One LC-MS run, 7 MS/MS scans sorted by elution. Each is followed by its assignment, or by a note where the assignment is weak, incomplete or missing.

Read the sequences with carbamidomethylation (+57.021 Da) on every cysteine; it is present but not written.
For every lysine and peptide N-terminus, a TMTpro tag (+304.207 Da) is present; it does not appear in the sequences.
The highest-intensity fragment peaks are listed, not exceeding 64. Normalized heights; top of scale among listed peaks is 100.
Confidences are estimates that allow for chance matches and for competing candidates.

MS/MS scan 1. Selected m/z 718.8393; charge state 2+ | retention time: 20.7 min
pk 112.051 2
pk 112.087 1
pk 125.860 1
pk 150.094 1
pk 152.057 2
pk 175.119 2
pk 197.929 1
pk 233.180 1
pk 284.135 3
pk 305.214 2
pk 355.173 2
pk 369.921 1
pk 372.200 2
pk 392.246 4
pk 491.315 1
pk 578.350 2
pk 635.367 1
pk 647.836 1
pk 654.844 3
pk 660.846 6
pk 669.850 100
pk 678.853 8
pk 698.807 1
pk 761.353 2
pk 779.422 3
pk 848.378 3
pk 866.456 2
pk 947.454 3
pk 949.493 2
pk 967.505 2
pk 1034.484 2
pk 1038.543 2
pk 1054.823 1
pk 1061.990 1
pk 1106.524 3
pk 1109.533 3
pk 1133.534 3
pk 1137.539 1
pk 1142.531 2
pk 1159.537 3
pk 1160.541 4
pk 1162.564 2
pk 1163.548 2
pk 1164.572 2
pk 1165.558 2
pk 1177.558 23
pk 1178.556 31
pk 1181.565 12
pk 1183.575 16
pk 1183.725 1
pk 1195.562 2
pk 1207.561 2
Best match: SVSGSGSTAGS[Phospho]R - 0.95
Share of listed intensity explained: 47%
Protein match: Plectin (PLEC, Q15149)
Residues the ladder does not order: S5-G6, G10-S11
Annotation:
R-NH3 immonium: 112.09
y1: 175.12
whole tag: 305.21
y4-H3PO4: 372.20
b1: 392.25
b2: 491.32
b3: 578.35
b4: 635.37
precursor-H3PO4^2: 669.85
y9-H3PO4: 761.35
b6: 779.42
y10-H3PO4: 848.38
b7: 866.46
y11-H3PO4: 947.45
b8-H2O: 949.49
b8: 967.51
b9: 1038.54
b11-H3PO4: 1164.57

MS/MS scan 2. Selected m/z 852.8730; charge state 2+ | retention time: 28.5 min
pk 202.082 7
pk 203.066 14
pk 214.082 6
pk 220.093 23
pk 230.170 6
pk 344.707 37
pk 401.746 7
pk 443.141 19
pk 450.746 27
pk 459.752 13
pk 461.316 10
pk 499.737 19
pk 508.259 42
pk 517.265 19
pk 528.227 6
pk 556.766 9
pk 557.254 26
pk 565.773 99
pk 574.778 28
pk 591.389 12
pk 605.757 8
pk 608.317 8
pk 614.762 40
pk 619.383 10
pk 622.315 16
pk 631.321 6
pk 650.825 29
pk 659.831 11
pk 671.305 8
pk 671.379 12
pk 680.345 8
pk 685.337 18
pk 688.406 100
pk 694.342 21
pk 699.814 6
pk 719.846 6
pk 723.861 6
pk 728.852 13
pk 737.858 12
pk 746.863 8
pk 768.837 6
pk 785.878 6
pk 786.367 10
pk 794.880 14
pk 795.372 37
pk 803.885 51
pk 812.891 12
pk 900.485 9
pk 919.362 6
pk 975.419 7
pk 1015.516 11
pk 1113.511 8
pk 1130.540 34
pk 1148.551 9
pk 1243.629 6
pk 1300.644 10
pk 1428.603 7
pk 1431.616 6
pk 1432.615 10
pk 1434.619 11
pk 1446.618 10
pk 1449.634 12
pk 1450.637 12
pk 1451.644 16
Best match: RSAS[Phospho]PDDDLGSSN - 0.99
Share of listed intensity explained: 62%
Protein match: Small acidic protein (SMAP, O00193)
Residues the ladder does not order: S2-A3, P5-D6, S12-N13
Annotation:
y2-H2O: 202.08
y2-NH3: 203.07
y2: 220.09
int. PDDD: 443.14
b6-H3PO4^2: 450.75
b1: 461.32
b6^2: 499.74
b7-H3PO4^2: 508.26
b7^2: 557.25
b8-H3PO4^2: 565.77
a3: 591.39
b8-H2O^2: 605.76
b8^2: 614.76
b3: 619.38
b9-H3PO4^2: 622.32
b10-H3PO4^2: 650.83
b9^2: 671.31
b4-H3PO4: 688.41
b11-H3PO4^2: 694.34
b10^2: 699.81
b12-H3PO4^2: 737.86
precursor-H3PO4^2: 803.89
b6-H3PO4: 900.49
y9: 919.36
b7-H3PO4: 1015.52
b8-H3PO4: 1130.54
b9-H3PO4: 1243.63
b10-H3PO4: 1300.64

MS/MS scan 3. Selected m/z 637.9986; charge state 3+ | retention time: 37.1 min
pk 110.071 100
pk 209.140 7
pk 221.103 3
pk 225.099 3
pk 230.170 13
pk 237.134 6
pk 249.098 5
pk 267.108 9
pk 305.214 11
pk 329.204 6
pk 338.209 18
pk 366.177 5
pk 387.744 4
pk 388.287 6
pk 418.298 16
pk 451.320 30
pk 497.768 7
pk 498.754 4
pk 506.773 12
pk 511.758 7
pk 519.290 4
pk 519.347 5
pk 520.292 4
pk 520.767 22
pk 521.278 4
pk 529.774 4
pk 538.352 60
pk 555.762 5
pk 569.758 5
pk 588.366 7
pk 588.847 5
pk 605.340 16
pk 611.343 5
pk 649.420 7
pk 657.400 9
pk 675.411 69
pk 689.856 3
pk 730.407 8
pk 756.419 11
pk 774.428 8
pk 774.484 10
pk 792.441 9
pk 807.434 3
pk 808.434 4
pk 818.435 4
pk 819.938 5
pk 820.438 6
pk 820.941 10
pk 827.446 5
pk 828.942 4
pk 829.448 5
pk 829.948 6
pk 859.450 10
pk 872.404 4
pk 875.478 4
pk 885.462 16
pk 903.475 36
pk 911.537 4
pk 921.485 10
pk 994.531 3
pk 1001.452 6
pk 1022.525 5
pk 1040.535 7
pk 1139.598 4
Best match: LTS[Phospho]ADEHVHSK - 0.98
Share of listed intensity explained: 69%
Protein match: Centrosomal protein of 170 kDa (CEP170, Q5SW79)
Residues the ladder does not order: S3-D5
Annotation:
H immonium: 110.07
int. HV-CO: 209.14
int. HS: 225.10
int. HV: 237.13
int. EH-H2O: 249.10
int. EH: 267.11
whole tag: 305.21
y3-H2O^2: 329.20
y3^2: 338.21
int. EHV: 366.18
y4^2: 387.74
b1: 418.30
y1: 451.32
b2: 519.35
b7-H3PO4^2: 520.77
y2: 538.35
b7^2: 569.76
b3-H3PO4: 588.37
precursor-H3PO4^3: 605.34
y3-H2O: 657.40
y3: 675.41
b5-H3PO4: 774.43
y4: 774.48
b5: 872.40
b6-H3PO4: 903.48
y5: 911.54
b6: 1001.45
b7-H3PO4: 1040.54
b8-H3PO4: 1139.60

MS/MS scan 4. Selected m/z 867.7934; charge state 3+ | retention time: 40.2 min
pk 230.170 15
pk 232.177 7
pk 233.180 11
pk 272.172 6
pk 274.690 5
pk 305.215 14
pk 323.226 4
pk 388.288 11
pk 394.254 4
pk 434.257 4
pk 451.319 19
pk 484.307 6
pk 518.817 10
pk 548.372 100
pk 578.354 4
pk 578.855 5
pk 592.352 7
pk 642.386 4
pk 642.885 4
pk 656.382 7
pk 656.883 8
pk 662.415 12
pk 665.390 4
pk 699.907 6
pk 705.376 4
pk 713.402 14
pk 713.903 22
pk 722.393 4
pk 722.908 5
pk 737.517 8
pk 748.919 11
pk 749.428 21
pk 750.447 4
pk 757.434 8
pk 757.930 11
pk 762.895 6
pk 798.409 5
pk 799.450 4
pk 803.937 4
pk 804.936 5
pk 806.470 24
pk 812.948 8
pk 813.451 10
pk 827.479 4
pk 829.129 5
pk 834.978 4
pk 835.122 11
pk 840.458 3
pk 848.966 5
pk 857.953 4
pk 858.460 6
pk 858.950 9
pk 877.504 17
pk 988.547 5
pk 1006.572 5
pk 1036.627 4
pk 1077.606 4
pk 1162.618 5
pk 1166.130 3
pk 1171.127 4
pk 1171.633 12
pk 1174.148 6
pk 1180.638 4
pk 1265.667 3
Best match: KTES[Phospho]FQNAQAGSNPK picked at isotope +2 - 0.60; KTES[Phospho]FQN[Deamidated]AQAGSNPK picked at isotope +1 - 0.20; KTES[Phospho]FQNAQ[Deamidated]AGSNPK picked at isotope +1 - 0.15
Protein match: A-kinase anchor protein 1, mitochondrial (AKAP1, Q92667)
Annotation under the best match:
y2^2: 274.69
whole tag: 305.22
y1: 451.32
b3^2: 484.31
b4-H3PO4^2: 518.82
y2: 548.37
b5-H3PO4^2: 592.35
b6-H3PO4^2: 656.38
b6-H3PO4^2 iso1: 656.88
y3: 662.42
b6^2: 705.38
b7-H3PO4^2: 713.40
b7-H3PO4^2 iso1: 713.90
b1: 737.52
b8-H3PO4^2: 748.92
y5: 806.47
b9-H3PO4^2: 812.95
b9-H3PO4^2 iso1: 813.45
y6: 877.50
y7-NH3: 988.55
b4-H3PO4: 1036.63

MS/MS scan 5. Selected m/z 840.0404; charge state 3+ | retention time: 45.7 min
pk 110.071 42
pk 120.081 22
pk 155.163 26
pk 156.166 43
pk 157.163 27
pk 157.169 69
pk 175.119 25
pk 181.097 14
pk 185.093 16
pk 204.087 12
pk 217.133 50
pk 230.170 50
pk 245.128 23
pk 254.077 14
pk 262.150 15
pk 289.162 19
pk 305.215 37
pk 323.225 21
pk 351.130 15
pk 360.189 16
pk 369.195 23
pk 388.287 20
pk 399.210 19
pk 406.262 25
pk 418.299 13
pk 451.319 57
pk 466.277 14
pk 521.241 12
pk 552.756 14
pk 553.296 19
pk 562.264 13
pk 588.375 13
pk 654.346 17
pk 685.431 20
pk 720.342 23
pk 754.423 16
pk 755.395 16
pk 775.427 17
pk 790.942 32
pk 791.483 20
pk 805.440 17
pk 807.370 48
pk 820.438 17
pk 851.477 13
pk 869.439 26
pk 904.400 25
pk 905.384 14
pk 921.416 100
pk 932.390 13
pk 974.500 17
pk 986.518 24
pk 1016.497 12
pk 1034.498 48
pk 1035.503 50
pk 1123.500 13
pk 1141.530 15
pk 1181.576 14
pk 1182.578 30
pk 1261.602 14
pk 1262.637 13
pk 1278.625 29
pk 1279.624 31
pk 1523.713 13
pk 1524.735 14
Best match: TM[Oxidation]TTNSS[Phospho]DPFLNSGTYHSR picked at isotope +2 - 0.50; TM[Oxidation]TTNS[Phospho]SDPFLNSGTYHSR picked at isotope +2 - 0.45
Protein match: Transcriptional coactivator YAP1 (YAP1, P46937)
Annotation under the best match:
H immonium: 110.07
F immonium: 120.08
y1: 175.12
y2-NH3: 245.13
y2: 262.15
whole tag: 305.22
y3: 399.21
b1: 406.26
b2: 553.30
b3: 654.35
y6: 720.34
b4: 755.40
b5-CH4SO: 805.44
y7: 807.37
b5: 869.44
y8-NH3: 904.40
y8: 921.42
y9-H2O: 1016.50
y9: 1034.50
y9 iso1: 1035.50
y10: 1181.58
y10 iso1: 1182.58
y11-NH3: 1261.60
y11: 1278.63
y11 iso1: 1279.62

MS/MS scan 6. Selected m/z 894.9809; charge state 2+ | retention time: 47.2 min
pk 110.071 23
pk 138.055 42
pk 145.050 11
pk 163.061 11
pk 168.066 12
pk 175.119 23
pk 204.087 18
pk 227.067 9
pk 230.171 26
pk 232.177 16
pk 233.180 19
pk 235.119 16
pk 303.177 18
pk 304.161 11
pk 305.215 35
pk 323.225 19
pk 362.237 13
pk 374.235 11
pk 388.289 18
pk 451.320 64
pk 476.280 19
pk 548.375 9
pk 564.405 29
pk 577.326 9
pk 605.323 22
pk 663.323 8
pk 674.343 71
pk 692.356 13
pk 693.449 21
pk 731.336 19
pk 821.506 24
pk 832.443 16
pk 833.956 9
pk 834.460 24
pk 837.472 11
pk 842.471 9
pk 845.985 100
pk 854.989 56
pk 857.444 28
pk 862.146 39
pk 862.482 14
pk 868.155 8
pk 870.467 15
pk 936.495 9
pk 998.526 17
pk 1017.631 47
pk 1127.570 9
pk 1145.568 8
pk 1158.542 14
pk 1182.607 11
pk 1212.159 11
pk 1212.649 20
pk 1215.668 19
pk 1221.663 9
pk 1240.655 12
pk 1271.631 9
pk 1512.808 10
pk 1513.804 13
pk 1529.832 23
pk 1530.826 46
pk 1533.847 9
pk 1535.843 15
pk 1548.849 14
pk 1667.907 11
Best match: GNES[Phospho]PVQELK - 0.90
Share of listed intensity explained: 38%
Protein match: WD repeat-containing protein 44 (WDR44, Q5JSH3)
Residues the ladder does not order: P5-V6
Annotation:
whole tag: 305.22
b1: 362.24
y1: 451.32
b2: 476.28
y2: 564.41
a3: 577.33
b3: 605.32
b4-H3PO4: 674.34
y3: 693.45
y4: 821.51
precursor-H3PO4^2: 845.99
b6-H3PO4: 870.47
b7-H3PO4: 998.53
y6: 1017.63
b8-H3PO4: 1127.57
b9-H3PO4: 1240.66

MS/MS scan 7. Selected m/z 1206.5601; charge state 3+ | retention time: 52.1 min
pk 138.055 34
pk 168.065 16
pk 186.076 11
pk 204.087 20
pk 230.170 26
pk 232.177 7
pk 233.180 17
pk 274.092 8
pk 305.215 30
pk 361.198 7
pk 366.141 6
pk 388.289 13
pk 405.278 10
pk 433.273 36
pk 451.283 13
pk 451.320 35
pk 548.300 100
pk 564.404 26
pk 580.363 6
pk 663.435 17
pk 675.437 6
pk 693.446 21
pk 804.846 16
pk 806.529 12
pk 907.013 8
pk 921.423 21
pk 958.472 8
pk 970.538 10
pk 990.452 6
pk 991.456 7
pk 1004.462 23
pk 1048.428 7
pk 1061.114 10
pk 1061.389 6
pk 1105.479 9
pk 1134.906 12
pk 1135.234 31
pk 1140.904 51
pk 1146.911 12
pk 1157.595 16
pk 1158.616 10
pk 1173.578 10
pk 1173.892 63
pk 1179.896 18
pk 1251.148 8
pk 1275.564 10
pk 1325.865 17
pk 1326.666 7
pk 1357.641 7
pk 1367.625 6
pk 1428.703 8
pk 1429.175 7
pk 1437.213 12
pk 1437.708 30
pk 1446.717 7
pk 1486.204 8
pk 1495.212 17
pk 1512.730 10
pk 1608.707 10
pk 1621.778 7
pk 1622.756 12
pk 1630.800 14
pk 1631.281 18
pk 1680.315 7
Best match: QN[Deamidated]GS[Phospho]NDS[Phospho]DRYSDNEEDSKIELK picked at isotope +1 - 0.85
Share of listed intensity explained: 33%
Protein match: Lamina-associated polypeptide 2, isoforms beta/gamma (TMPO, P42167)
Residues the ladder does not order: G3-D12, N13-D16, S17-K18
Annotation:
whole tag: 305.22
a1: 405.28
b1: 433.27
y1: 451.32
b2: 548.30
y2: 564.40
y6^2: 663.44
y3-H2O: 675.44
y3: 693.45
y4: 806.53
y10^2: 907.01
y14-H2O^2: 1158.62
y6: 1325.87
y17-NH3^2: 1357.64
y20-H3PO4^2: 1486.20

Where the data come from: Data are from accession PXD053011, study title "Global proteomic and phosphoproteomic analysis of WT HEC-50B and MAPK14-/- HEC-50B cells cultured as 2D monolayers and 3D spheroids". The sample was prepared from Homo sapiens. Recorded for this sample: strain: HEC-50B; material: cells; time: 12 days culture; extract: phosphopeptides (Fe-NTA enrichment); mixed conditions: wild type and MAPK14 knockout, 2D monolayer and 3D spheroid; fraction: 2. Protease: trypsin. Spectra from Orbitrap Exploris 480, fragmentation method HCD.